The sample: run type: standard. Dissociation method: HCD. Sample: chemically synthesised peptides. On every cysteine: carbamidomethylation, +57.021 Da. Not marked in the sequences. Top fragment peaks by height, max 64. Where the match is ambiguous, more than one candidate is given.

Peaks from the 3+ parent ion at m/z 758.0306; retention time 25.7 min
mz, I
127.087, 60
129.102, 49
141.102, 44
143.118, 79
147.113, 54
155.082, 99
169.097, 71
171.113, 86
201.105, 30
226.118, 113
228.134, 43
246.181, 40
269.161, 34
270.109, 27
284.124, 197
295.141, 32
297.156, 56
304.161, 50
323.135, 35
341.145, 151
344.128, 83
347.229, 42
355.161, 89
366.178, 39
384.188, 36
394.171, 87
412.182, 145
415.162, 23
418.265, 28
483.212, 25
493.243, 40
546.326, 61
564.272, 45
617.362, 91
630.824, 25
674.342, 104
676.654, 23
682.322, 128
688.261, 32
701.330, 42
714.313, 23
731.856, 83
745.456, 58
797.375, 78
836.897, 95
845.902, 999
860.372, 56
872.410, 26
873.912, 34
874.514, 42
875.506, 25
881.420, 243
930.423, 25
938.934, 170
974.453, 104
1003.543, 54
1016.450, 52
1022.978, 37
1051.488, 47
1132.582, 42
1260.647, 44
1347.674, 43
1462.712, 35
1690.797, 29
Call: VAGPADAPMDSGAEEEKAGAATVK (prob. 0.99)
Modified residues: none | Molecular formula: C94H154N26O37S | Explained intensity: 83% | Bond coverage: 19 of 23 | Measured neutral mass: 2271.070 Da | Residues whose order the peaks leave open: V1-A2, G12-A13, G19-A20
Peaks accounted for: int. GP-CO at 127.087 | y1-H2O at 129.102 | int. PA-CO at 141.102 | a2 at 143.118 | y1 at 147.113 | int. GP at 155.082 | int. PA at 169.097 | b2 at 171.113 | int. AGP at 226.118 | b3 at 228.134 | y2 at 246.181 | int. PAD at 284.124 | int. AGPA at 297.156 | int. GPAD at 341.145 | int. PMD at 344.128 | y3 at 347.229 | int. PADA at 355.161 | int. DAPM at 415.162 | y4 at 418.265 | b6-H2O at 493.243 | y6 at 546.326 | y7 at 617.362 | y13++ at 630.824 | y14++ at 674.342 | y21+++ at 682.322 | y22+++ at 701.330 | y15++ at 731.856 | y8 at 745.456 | y16++ at 797.375 | y17-H2O++ at 836.897 | y17++ at 845.902 | y18-H2O++ at 872.410 | y18++ at 881.420 | y19-NH3++ at 930.423 | y19++ at 938.934 | y20++ at 974.453 | y10 at 1003.543 | y21++ at 1022.978 | y22++ at 1051.488 | y11 at 1132.582 | y13 at 1260.647 | y14 at 1347.674 | y15 at 1462.712 | y17 at 1690.797